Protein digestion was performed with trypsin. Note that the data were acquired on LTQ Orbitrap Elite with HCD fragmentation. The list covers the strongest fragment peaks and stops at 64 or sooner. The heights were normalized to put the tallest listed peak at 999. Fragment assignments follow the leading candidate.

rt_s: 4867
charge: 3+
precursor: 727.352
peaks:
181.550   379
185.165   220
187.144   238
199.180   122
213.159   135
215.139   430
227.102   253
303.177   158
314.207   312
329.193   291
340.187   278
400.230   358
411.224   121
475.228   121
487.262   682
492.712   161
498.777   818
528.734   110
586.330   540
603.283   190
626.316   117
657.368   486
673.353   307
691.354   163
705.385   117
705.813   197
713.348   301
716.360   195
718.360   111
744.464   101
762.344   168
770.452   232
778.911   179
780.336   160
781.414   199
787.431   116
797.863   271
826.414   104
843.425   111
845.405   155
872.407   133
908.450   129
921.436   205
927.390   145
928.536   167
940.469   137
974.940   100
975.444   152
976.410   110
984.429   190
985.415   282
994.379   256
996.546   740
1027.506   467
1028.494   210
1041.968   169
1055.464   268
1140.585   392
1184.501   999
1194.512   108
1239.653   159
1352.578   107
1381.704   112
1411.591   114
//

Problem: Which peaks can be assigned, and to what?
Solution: 329.193 = y3 +PGR, 400.230 = y4 +A, 487.262 = y5 +S, 586.330 = y6 +V, 657.368 = y7 +A, 770.452 = y8 +L, 996.546 = y10 +PE, 498.777 = y10 2+, 780.336 = b6, 984.429 = b8 +FG, 492.712 = b8 2+, 1055.464 = b9 +A, 1184.501 = b10 +E, 762.344 = b13 2+ +PEL, 797.863 = b14 2+ +A, 227.102 = int(EP), 340.187 = int(PEL), 411.224 = int(PELA)

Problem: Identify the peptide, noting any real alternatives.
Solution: RAFM(+15.99)EEFGAEPELAVSAPGR, firm

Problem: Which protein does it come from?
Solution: Galactokinase (Galk1, Q9R0N0), residues 18 to 37.

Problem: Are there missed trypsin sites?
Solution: Total missed: 1 (after R1).

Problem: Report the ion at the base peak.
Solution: The ion at m/z 1184.501 is b10, corresponding to the first 10 residues (RAFMEEFGAE), charge 1+.